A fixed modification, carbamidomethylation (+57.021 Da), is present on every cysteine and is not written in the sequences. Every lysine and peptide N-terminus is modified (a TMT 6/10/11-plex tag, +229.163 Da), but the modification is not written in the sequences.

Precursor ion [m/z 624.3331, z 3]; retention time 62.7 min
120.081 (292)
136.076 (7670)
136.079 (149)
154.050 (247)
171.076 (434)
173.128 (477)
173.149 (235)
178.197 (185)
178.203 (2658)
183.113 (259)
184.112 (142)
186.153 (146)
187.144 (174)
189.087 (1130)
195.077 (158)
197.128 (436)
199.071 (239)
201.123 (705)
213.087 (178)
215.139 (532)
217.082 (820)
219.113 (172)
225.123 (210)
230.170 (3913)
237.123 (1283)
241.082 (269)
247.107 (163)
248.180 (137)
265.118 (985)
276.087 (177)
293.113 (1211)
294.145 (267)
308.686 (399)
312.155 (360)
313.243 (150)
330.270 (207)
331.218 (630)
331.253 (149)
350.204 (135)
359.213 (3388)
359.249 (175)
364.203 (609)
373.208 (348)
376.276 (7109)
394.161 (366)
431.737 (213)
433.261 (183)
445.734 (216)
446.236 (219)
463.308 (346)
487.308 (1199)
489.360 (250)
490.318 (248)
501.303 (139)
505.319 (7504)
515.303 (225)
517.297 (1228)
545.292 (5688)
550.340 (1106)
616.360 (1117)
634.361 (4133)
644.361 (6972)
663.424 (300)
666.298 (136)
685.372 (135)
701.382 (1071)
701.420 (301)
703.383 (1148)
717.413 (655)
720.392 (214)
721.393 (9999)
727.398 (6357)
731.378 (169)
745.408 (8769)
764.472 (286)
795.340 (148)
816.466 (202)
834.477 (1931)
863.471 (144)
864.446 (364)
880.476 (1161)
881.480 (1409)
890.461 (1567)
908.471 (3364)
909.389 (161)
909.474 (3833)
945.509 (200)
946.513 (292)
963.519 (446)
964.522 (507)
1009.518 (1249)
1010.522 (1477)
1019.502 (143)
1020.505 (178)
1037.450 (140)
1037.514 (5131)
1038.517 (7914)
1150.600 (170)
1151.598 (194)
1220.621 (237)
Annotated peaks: 376.276 (y1), 505.319 (y2), 634.361 (y3), 721.393 (y4), 834.477 (y5), 963.519 (y6), 359.213 (b1), 545.292 (b2), 644.361 (b3), 745.408 (b4), 908.471 (b5), 1037.514 (b6), 1150.600 (b7), 359.249 (y1-NH3), 487.308 (y2-H2O), 703.383 (y4-H2O), 816.466 (y5-H2O), 945.509 (y6-H2O), 727.398 (b4-H2O), 890.461 (b5-H2O), 1019.502 (b6-H2O), 331.218 (a1), 517.297 (a2), 616.360 (a3), 717.413 (a4), 880.476 (a5), 1009.518 (a6), 173.128 (int(VT-CO)), 183.113 (int(VT-H2O)), 189.087 (int(SE-CO)), 199.071 (int(SE-H2O)), 201.123 (int(VT)), 217.082 (int(SE)), 237.123 (int(TY-CO)), 247.107 (int(TY-H2O)), 265.118 (int(TY)), 293.113 (int(YE)), 394.161 (int(TYE)), 136.076 (immonium Y), 230.170 (cleaved tag), 909.474 (b5 isotope), 964.522 (y6 isotope), 1010.522 (a6 isotope), 1020.505 (b6-H2O isotope), 1151.598 (b7 isotope)
Interpretation: EWVTYEISEEK (confidence 99%)
Chemical formula: C80[13C]8H133N15[15N]2O27; Monoisotopic mass: 1869.9766 Da; Error: +0.5 ppm; Share of listed intensity explained: 80%; Backbone bonds with an ion: 10 of 10; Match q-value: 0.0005; Organism: Mus musculus; Measured neutral mass: 1869.977 Da; Order not fixed by the main ion series: none

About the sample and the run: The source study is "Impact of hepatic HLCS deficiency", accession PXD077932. The sample was obtained from Mus musculus. Recorded for this sample: run type: fraction series; material: liver; genotype: Hlcs floxed; time: 24 h fasted; tmt mix: eGFP-injected control and iCre-injected Hlcs liver knockout; fraction: 14. Peptides were generated by digestion with trypsin. Which instrument and fragmentation? Orbitrap Fusion Lumos and HCD.